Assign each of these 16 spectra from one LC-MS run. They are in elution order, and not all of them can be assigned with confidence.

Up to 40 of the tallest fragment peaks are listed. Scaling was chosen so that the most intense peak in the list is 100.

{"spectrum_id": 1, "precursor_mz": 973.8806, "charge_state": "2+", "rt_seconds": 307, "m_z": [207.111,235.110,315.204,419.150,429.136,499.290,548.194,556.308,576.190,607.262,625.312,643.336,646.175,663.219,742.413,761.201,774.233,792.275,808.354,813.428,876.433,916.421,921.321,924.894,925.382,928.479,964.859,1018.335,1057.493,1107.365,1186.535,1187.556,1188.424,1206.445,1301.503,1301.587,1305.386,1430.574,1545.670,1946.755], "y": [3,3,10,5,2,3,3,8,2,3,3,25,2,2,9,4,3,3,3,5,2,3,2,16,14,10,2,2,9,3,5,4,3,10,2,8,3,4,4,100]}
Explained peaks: [(315.204, "y3"), (499.290, "y5"), (556.308, "y6"), (643.336, "y7"), (742.413, "y8"), (928.479, "y10"), (1186.535, "y12"), (1301.587, "y13"), (1545.670, "y15"), (235.110, "b2"), (646.175, "b5"), (761.201, "b6"), (419.150, "b4-H3PO4"), (548.194, "b5-H3PO4"), (663.219, "b6-H3PO4"), (792.275, "b7-H3PO4"), (921.321, "b8-H3PO4"), (1107.365, "b10-H3PO4"), (1206.445, "b11-H3PO4"), (207.111, "a2"), (924.894, "p-H3PO4^2"), (964.859, "p-H2O^2"), (1946.755, "p")]
Proposed sequence: SFS[Phospho]DEDEEDAVSGPSPAK
Reliability: moderate, 75%
Also possible: S[Phospho]FSDEDEEDAVSGPSPAK [very weak, 25%]

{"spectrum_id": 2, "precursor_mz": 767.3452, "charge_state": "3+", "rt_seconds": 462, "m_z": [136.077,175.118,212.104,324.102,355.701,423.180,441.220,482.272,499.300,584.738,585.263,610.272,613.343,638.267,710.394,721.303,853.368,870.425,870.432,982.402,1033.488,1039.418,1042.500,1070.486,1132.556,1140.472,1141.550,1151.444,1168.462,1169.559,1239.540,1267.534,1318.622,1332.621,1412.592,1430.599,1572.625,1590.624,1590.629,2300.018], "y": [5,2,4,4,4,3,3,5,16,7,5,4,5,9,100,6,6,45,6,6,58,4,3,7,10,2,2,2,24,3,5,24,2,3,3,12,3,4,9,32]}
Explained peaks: [(175.118, "y1"), (499.300, "y4"), (613.343, "y5"), (710.394, "y6"), (355.701, "y6^2"), (870.425, "y7"), (1033.488, "y8"), (1132.556, "y9"), (1318.622, "y11"), (638.267, "b5"), (982.402, "b8"), (1039.418, "b9"), (1168.462, "b10"), (584.738, "b10^2"), (1267.534, "b11"), (1430.599, "b12"), (1590.624, "b13"), (482.272, "y4-NH3"), (441.220, "b4-H3PO4"), (721.303, "b6-H2O"), (1070.486, "b10-H3PO4"), (1151.444, "b10-NH3"), (1169.559, "b11-H3PO4"), (1332.621, "b12-H3PO4"), (1412.592, "b12-H2O"), (1572.625, "b13-H2O"), (610.272, "a5"), (1140.472, "a10"), (1239.540, "a11"), (2300.018, "p"), (212.104, "internal-PN"), (324.102, "internal-YC[Carbamidomethyl]"), (136.077, "imm Y")]
Proposed sequence: SRS[Phospho]QVTNEGEVYC[Carbamidomethyl]PNPNIR
Reliability: moderate, 65%
Also possible: S[Phospho]RSQVTNEGEVYC[Carbamidomethyl]PNPNIR [very weak, 30%]

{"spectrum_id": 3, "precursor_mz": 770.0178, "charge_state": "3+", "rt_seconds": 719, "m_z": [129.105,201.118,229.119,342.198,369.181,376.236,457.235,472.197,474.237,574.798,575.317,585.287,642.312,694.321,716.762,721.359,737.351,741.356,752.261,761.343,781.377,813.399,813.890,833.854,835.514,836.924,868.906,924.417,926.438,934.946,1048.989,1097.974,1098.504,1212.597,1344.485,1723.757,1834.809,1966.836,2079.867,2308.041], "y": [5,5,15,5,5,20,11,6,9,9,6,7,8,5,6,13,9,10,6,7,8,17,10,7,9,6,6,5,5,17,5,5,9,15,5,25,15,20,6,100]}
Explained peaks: [(1212.597, "y11"), (1723.757, "y16"), (1966.836, "y18"), (1097.974, "y20^2"), (229.119, "b2"), (342.198, "b3"), (457.235, "b4"), (585.287, "b5"), (642.312, "b6"), (1098.504, "y10-NH3"), (741.356, "y14-H3PO4^2"), (813.399, "y16-H3PO4^2"), (1834.809, "y17-NH3"), (934.946, "y18-H3PO4^2"), (1048.989, "y20-H3PO4^2"), (737.351, "p-H3PO4^3"), (2308.041, "p")]
Proposed sequence: IDIDQGSLSS[Phospho]PRGPSQNM[Oxidation]GPR
Reliability: moderate, 65%
Also possible: IDIDQGSLS[Phospho]SPRGPSQNM[Oxidation]GPR [very weak, 15%]; IDIDQGSLSSPRGPS[Phospho]QNM[Oxidation]GPR [very weak, 5%]

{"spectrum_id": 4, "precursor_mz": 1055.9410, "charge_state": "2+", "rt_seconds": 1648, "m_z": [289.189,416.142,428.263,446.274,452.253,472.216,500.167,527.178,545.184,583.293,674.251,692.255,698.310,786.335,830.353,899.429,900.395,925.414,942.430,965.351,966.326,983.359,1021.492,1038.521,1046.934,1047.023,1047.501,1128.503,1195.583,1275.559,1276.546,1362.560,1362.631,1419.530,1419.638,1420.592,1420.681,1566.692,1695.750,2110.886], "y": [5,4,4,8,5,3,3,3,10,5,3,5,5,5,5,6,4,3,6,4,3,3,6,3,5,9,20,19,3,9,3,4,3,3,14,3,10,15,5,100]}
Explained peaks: [(289.189, "y3"), (452.253, "y4"), (583.293, "y5"), (698.310, "y6"), (942.430, "y8"), (1128.503, "y10"), (1275.559, "y11"), (1362.631, "y12"), (1419.638, "y13"), (1566.692, "y14"), (1695.750, "y15"), (416.142, "b4"), (545.184, "b5"), (692.255, "b6"), (983.359, "b9"), (925.414, "y8-NH3"), (527.178, "b5-H2O"), (674.251, "b6-H2O"), (965.351, "b9-H2O"), (1046.934, "p-H2O^2"), (2110.886, "p")]
Proposed sequence: DGDQEFGSFGEIMDMYAAK
Reliability: very strong, 99%
Mass error: +0.7 ppm
Cleavages seen: 11 of 18
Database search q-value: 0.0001
Order not fixed by the main ion series: D1-Q4, G10-E11, I12-M13, A17-K19

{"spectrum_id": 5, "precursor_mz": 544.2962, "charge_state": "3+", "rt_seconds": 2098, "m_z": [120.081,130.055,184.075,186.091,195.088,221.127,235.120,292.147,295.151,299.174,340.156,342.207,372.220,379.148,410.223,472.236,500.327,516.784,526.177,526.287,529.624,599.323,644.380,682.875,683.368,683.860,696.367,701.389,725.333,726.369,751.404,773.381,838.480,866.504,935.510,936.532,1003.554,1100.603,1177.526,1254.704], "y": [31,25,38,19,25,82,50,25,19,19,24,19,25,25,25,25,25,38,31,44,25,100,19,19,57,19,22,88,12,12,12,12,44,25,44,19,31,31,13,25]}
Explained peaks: no assignments
Proposed sequence: unidentified

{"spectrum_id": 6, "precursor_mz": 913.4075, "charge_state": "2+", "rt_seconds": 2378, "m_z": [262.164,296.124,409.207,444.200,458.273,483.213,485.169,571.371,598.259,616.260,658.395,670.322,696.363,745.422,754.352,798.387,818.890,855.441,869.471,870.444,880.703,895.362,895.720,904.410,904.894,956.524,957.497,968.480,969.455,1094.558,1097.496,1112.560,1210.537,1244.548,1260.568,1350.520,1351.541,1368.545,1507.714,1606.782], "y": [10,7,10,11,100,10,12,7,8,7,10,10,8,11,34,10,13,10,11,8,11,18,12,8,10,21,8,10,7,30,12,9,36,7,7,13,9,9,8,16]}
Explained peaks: [(458.273, "y4"), (658.395, "y6"), (745.422, "y7"), (956.524, "y9"), (1210.537, "y11"), (1507.714, "y14"), (754.352, "y14^2"), (818.890, "y15^2"), (616.260, "b5"), (1368.545, "b12"), (1112.560, "y11-H3PO4"), (485.169, "b4-H2O"), (598.259, "b5-H2O"), (1350.520, "b12-H2O"), (904.410, "p-H2O^2"), (904.894, "p-NH3^2")]
Proposed sequence: [Acetyl]-M[Oxidation]EPSISS[Phospho]PNSSLPVSR
Reliability: strong, 85%
Also possible: [Acetyl]-M[Oxidation]EPSIS[Phospho]SPNSSLPVSR [very weak, 5%]
Mass error: +2.2 ppm
Cleavages seen: 7 of 15
Order not fixed by the main ion series: P3-I5, S6-S7, P8-N9, S11-L12, P13-R16

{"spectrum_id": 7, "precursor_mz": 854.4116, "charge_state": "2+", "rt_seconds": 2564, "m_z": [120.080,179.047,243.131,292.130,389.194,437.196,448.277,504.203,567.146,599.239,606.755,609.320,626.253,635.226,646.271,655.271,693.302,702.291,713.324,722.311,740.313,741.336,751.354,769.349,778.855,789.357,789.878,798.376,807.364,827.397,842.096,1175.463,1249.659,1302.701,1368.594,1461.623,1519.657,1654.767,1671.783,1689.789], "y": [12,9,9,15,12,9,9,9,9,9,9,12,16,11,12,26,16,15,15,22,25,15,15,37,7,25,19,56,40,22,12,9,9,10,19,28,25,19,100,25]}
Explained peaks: no assignments
Proposed sequence: no confident match

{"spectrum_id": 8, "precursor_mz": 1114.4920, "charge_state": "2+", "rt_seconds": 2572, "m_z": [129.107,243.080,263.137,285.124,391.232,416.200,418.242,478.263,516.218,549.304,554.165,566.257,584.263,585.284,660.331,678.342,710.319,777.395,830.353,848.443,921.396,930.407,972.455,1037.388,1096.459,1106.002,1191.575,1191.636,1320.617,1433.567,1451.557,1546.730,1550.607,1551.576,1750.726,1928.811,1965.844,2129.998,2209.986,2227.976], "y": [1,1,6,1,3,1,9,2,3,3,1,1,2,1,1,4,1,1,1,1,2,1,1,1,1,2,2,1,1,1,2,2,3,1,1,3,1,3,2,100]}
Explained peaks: no assignments
Proposed sequence: no reliable match

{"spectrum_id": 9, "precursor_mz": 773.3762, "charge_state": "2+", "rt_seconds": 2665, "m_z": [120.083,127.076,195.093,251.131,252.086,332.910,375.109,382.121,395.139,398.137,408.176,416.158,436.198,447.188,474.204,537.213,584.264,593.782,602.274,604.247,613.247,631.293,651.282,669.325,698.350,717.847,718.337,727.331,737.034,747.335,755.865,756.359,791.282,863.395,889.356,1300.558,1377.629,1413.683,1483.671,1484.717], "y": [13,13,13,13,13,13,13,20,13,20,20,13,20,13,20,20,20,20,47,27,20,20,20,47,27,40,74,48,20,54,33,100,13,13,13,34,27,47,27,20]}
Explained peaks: no assignments
Proposed sequence: unassigned

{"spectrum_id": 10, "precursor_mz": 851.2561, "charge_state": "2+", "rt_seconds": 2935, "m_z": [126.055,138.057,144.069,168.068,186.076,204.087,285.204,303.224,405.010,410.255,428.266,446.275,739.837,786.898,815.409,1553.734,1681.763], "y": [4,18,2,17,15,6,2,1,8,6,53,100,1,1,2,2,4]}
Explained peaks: no assignments
Proposed sequence: no reliable match

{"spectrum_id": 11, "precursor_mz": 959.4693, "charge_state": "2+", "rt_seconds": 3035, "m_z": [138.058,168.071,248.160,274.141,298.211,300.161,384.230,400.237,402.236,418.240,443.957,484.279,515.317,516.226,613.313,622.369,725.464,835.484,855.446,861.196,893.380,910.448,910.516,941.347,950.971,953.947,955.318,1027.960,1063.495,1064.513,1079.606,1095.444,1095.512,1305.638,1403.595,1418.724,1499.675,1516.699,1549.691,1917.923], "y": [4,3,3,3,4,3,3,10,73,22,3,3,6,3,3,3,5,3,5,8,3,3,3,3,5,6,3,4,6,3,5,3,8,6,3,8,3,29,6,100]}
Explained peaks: [(248.160, "y2"), (402.236, "y4"), (515.317, "y5"), (725.464, "y7"), (1305.638, "y12"), (1549.691, "y14"), (298.211, "b3"), (484.279, "b5"), (613.313, "b6"), (1403.595, "b13"), (1516.699, "b14"), (384.230, "y4-H2O"), (1095.512, "b11-H3PO4"), (1418.724, "b14-H3PO4"), (1499.675, "b14-NH3"), (950.971, "p-NH3^2"), (1917.923, "p")]
Proposed sequence: ALLADENQGNS[Phospho]PLLPGTK
Reliability: strong, 90%
Mass error: -0.2 ppm
Cleavages seen: 8 of 17
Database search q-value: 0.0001
Order not fixed by the main ion series: A1-L3, N7-S11, P12-L13, P15-G16, T17-K18

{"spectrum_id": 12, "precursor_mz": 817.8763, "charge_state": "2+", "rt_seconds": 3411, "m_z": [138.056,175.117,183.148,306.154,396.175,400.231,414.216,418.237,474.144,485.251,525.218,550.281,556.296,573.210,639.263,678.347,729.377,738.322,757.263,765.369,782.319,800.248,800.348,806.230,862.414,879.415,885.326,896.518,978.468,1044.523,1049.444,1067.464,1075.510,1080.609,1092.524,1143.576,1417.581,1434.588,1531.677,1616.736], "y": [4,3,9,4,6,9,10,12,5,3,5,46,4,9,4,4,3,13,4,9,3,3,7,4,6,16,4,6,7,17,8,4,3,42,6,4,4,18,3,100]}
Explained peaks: no assignments
Proposed sequence: no peptide assigned

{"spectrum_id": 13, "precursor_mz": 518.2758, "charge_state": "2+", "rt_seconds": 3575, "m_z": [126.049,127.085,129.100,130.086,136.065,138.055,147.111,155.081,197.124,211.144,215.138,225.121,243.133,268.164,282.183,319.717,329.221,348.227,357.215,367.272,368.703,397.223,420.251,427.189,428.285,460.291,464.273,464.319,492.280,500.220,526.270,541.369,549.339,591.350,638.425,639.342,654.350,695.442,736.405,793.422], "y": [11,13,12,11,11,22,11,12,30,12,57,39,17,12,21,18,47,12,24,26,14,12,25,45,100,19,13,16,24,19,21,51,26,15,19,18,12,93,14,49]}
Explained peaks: [(147.111, "y1"), (427.189, "y3"), (526.270, "y4"), (639.342, "y5"), (736.405, "y6"), (368.703, "y6^2"), (793.422, "y7"), (243.133, "b2"), (130.086, "y1-NH3"), (329.221, "y3-H3PO4"), (428.285, "y4-H3PO4"), (541.369, "y5-H3PO4"), (638.425, "y6-H3PO4"), (319.717, "y6-H3PO4^2"), (695.442, "y7-H3PO4"), (348.227, "y7-H3PO4^2"), (225.121, "b2-H2O"), (492.280, "b5-H2O"), (591.350, "b6-H2O"), (215.138, "a2"), (127.085, "internal-GP-CO"), (155.081, "internal-GP"), (211.144, "internal-PL"), (268.164, "internal-LGP")]
Proposed sequence: ELGPLVS[Phospho]LK
Reliability: strong, 90%
Mass error: -4.1 ppm
Cleavages seen: 6 of 8
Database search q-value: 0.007
Order not fixed by the main ion series: E1-L2, S7-L8

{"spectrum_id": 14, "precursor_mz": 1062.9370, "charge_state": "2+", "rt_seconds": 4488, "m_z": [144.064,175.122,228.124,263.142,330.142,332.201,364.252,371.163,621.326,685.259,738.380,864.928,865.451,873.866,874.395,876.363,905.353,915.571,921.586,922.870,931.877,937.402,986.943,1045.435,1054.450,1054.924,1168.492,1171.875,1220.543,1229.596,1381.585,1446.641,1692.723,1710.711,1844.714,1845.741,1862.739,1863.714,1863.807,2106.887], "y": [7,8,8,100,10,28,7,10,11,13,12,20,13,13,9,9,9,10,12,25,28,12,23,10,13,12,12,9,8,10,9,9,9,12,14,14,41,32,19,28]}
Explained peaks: no assignments
Proposed sequence: no peptide assigned

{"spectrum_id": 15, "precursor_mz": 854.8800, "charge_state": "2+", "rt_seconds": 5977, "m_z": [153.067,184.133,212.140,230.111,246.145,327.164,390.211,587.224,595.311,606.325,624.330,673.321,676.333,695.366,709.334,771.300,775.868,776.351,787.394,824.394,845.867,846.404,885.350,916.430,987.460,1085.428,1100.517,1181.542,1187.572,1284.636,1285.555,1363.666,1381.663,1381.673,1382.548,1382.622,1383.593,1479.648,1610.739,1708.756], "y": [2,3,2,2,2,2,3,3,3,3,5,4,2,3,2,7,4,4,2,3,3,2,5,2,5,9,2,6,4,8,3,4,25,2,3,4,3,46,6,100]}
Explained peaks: [(587.224, "y5"), (771.300, "y7"), (885.350, "y8"), (1085.428, "y10"), (1285.555, "y12"), (1382.622, "y13"), (1479.648, "y14"), (230.111, "b3"), (327.164, "b4"), (624.330, "b7"), (695.366, "b8"), (673.321, "y7-H3PO4"), (987.460, "y10-H3PO4"), (1100.517, "y11-H3PO4"), (1187.572, "y12-H3PO4"), (1284.636, "y13-H3PO4"), (1381.673, "y14-H3PO4"), (606.325, "b7-H2O"), (845.867, "p-H2O^2"), (1708.756, "p"), (595.311, "internal-PPSIAE")]
Proposed sequence: SAAPPSIAENPSSSS[Phospho]AR
Reliability: weak, 45%
Also possible: SAAPPSIAENPSSS[Phospho]SAR [very weak, 25%]; SAAPPSIAENPSS[Phospho]SSAR [very weak, 25%]

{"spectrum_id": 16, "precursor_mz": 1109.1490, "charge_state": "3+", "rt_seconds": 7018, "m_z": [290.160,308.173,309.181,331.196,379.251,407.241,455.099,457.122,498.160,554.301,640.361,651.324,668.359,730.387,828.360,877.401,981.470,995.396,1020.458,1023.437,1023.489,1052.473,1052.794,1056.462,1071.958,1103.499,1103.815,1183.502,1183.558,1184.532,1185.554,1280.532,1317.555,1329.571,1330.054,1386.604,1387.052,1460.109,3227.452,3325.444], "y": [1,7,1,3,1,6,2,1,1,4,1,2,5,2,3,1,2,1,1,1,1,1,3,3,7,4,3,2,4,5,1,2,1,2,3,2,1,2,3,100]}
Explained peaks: [(331.196, "y3"), (828.360, "y7"), (1056.462, "y9"), (1023.437, "y18^2"), (1071.958, "y19^2"), (1460.109, "y26^2"), (308.173, "b3"), (407.241, "b4"), (554.301, "b5"), (668.359, "b6"), (981.470, "b9"), (1183.558, "b11"), (730.387, "y7-H3PO4"), (1280.532, "y24-H3PO4^2"), (290.160, "b3-H2O"), (651.324, "b6-NH3"), (640.361, "a6"), (3325.444, "p")]
Proposed sequence: AVHVFNPESSDPSSSNQQNEDEVSSRS[Phospho]PSK
Reliability: weak, 60%
Also possible: AVHVFNPESSDPSSSNQQNEDEVS[Phospho]SRSPSK [very weak, 15%]; AVHVFNPESSDPSSSNQQNEDEVSS[Phospho]RSPSK [very weak, 15%]

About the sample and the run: Recorded for this sample: organism: Physcomitrella patens. The enzyme used for digestion was trypsin. Mass spectrometer used: TripleTOF 5600.